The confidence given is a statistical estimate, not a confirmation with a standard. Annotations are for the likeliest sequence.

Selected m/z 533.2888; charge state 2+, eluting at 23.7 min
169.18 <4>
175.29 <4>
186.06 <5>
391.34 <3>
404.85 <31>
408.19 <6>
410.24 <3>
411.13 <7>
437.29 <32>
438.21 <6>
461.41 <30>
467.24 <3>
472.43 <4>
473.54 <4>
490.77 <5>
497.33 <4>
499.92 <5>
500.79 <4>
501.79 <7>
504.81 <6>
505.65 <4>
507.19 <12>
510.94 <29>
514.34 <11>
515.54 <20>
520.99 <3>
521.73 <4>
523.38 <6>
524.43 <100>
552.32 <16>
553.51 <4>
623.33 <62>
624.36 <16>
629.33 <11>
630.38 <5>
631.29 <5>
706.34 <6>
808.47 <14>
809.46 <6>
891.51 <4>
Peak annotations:
175.29 → y1+
437.29 → y3+
552.32 → y4+
623.33 → y5+
808.47 → y6+
404.85 → y6++
461.41 → y7++
504.81 → y8++
514.34 → b5+
629.33 → b6+
891.51 → b8+
497.33 → b5-NH3+
524.43 → p-H2O++
438.21 → y3+ M+1
553.51 → y4+ M+1
624.36 → y5+ M+1
630.38 → b6+ M+1
809.46 → y6+ M+1
Best candidate: GSLK(+57.02)ADYVR, 90%
Molecular formula: C46H76N14O15 | Error: +1.5 ppm | Bond coverage: 7 of 8 | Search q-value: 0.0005 | Order not fixed by the main ion series: Y7-V8

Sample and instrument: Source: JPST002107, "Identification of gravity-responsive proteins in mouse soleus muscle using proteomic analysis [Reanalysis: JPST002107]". Species: Mus musculus. enzyme=trypsin. Measured on LTQ Orbitrap Elite (CID). Fragment masses are of low resolution, good to about 0.5 m/z.